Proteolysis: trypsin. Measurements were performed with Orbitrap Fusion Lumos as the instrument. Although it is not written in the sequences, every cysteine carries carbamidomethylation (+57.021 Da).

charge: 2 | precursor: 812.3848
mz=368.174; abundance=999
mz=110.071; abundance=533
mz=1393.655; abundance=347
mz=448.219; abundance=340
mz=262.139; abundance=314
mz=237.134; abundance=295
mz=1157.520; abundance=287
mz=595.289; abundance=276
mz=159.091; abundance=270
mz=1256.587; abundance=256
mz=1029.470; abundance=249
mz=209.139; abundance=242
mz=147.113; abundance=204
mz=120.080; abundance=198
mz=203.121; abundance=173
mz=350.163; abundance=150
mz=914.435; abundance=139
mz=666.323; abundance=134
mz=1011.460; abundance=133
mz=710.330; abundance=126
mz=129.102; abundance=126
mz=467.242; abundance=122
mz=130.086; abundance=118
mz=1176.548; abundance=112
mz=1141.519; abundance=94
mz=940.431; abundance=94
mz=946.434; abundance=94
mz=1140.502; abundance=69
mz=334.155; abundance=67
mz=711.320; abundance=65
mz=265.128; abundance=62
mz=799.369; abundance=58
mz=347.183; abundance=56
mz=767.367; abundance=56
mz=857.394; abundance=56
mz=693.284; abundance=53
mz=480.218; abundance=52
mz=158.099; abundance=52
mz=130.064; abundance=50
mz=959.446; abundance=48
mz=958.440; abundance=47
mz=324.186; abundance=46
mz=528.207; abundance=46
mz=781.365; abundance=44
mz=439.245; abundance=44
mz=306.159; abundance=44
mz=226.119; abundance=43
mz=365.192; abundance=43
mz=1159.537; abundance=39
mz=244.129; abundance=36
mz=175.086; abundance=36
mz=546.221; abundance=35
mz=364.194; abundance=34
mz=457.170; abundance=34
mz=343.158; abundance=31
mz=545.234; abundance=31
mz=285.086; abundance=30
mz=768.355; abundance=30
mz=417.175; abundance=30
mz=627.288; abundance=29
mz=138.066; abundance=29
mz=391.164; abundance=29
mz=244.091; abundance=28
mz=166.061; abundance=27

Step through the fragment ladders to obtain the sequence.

The precursor sits at m/z 812.3848 with charge 2+, so the neutral mass is 1622.755 Da.

y ladder from the C-terminus, baseline water + proton = 19.018:
y1 147.113: +128.095 = K
y2 262.139: +115.026 = D
y3 448.219: +186.080 = W
y4 595.289: +147.070 = F
y5 666.323: +71.034 = A
y6 767.367: +101.044 = T
y7 914.435: +147.068 = F
y9 1157.520: +243.085 = possibly D + Q, or E + N, or G + W (order not shown)
y10 1256.587: +99.067 = V
y11 1393.655: +137.068 = H
Final y -> MH+: 230.11 = possibly E + T, or M + V (order not shown)

From a start of one proton (1.007), the b ions read from the N-terminal end:
b? 368.174: +367.167 = an open gap
b? 467.242: +99.068 = V
b? 710.330: +243.088 = possibly D + Q, or E + N, or G + W (order not shown)
b? 857.394: +147.064 = F
b? 958.440: +101.046 = T
b? 1029.470: +71.030 = A
b? 1176.548: +147.078 = F
Taking water and the last b ion from MH+ leaves 429.20 = an open gap

Result: {230.11}HV{243.088}FTAFWDK, incomplete where a mass is shown.

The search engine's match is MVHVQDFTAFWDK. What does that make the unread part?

MV accounts for the 230.11 gap (calc. 230.109).
QD accounts for the 243.088 gap (calc. 243.086).
The whole peptide comes to 1622.755 Da, against 1622.755 measured.

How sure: secure, 99%
Marked peaks: 110.071: imm H, 120.080: imm F, 129.102: y(1)-H2O, 130.086: y(1)-NH3, 147.113: y(1), 159.091: imm W, 203.121: a(2), 209.139: int(VH-CO), 237.134: int(VH), 244.091: int(QD), 244.129: y(2)-H2O, 262.139: y(2), 306.159: int(FW-CO), 334.155: int(FW), 343.158: int(VQD), 350.163: b(3)-H2O, 365.192: int(HVQ), 368.174: b(3), 439.245: a(4), 448.219: y(3), 467.242: b(4), 480.218: int(HVQD), 595.289: y(4), 666.323: y(5), 710.330: b(6), 767.367: y(6), 857.394: b(7), 914.435: y(7), 940.431: b(8)-H2O, 958.440: b(8), 959.446: b(8) M+1, 1011.460: b(9)-H2O, 1029.470: b(9), 1140.502: y(9)-NH3, 1157.520: y(9), 1159.537: b(10)-NH3, 1176.548: b(10), 1256.587: y(10), 1393.655: y(11)